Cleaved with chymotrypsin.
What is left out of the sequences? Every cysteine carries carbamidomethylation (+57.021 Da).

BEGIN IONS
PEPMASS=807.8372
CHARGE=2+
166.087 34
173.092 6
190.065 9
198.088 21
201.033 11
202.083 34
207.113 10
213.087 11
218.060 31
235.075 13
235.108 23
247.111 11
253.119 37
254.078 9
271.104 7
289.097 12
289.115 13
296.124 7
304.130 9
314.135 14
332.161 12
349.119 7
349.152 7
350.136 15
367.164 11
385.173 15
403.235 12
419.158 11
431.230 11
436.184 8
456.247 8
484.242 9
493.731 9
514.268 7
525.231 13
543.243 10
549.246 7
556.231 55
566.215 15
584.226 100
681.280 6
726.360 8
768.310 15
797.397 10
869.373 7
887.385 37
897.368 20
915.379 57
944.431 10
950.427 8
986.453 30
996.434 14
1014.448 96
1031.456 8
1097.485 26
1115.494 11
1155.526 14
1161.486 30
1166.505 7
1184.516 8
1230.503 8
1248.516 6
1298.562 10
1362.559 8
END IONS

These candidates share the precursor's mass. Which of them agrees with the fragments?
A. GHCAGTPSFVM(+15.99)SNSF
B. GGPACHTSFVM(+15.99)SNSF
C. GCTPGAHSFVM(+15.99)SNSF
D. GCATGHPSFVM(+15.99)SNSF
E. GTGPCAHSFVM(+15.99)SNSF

D

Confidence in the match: 0.99
Peak annotations:
166.09  y1
173.09  internal AT
190.07  a2
202.08  internal SN
218.06  b2
235.08  internal M(+15.99)S
235.11  y2-H2O
247.11  internal VM(+15.99)
253.12  y2
271.10  internal SNS-H2O
289.10  b3
289.12  internal SNS
332.16  internal PSF
349.12  internal M(+15.99)SN
349.15  y3-H2O
350.14  y3-NH3
367.16  y3
431.23  internal PSFV
436.18  y4-H2O
556.23  a6
566.22  b6-H2O
584.23  b6
681.28  b7
768.31  b8
887.39  a9
897.37  b9-H2O
915.38  b9
986.45  a10
996.43  b10-H2O
1014.45  b10
1031.46  y9
1097.49  b11-CH4SO
1161.49  b11
1184.52  b12-CH4SO
1230.50  b12-H2O
1248.52  b12
1298.56  b13-CH4SO
1362.56  b13